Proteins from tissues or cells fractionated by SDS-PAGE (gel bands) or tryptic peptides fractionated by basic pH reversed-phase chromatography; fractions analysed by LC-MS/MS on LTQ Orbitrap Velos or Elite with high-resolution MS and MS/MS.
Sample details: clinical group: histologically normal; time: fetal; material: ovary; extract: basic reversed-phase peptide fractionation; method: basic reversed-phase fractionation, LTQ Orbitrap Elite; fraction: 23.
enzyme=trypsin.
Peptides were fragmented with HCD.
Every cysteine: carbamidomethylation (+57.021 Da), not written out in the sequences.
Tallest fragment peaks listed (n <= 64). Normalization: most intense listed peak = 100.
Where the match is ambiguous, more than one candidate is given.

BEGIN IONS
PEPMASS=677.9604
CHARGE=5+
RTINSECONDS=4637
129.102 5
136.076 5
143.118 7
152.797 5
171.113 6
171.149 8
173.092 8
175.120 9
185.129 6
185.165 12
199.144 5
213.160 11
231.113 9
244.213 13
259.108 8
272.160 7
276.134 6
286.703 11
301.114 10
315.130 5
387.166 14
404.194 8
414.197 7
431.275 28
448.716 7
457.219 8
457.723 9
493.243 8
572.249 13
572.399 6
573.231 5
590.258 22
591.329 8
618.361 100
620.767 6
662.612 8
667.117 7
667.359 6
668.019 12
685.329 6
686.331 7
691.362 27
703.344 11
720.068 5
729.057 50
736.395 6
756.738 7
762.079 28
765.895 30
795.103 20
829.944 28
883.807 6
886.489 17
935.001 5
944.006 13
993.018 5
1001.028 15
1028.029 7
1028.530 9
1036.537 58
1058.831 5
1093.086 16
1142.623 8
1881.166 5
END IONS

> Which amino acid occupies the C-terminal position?
R, arginine.

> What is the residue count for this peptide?
The peptide is 30 residues long.

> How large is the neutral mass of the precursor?
Take the m/z, subtract 1.00728, multiply what remains by 5, and you get 3384.766 Da.

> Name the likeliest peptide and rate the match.
- QFQADLQTAVVIANDIKSEAQEEIGDLKRR: 99%

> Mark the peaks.
y1: 175.120
y4: 572.399
y4++: 286.703
y13++: 765.895
y14++: 829.944
y15++: 886.489
y15+++: 591.329
y16++: 944.006
y17++: 1001.028
y18+++: 691.362
y19++: 1093.086
y19+++: 729.057
y20++: 1142.623
y20+++: 762.079
y21+++: 795.103
b2: 276.134
b3: 404.194
b5: 590.258
b6: 703.344
b19++: 1036.537
y16-H2O++: 935.001
b2-NH3: 259.108
b3-NH3: 387.166
b4-H2O: 457.219
b5-H2O: 572.249
b5-NH3: 573.231
b6-H2O: 685.329
b19-NH3++: 1028.029
int(AV-CO): 143.118
int(AV): 171.113
int(VV-CO): 171.149
int(TA): 173.092
int(IA): 185.129
int(VI-CO): 185.165
int(VV): 199.144
int(VI): 213.160
int(TAV): 272.160
int(AND): 301.114
int(QAD): 315.130
int(IAND): 414.197
b19-NH3++ isotope: 1028.530

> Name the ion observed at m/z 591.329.
m/z 591.329 = y15+++; the last 15 residues (IKSEAQEEIGDLKRR), charge 3+.

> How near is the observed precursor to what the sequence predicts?
Taking 677.9600 as the calculated m/z, the error equals +0.6 ppm.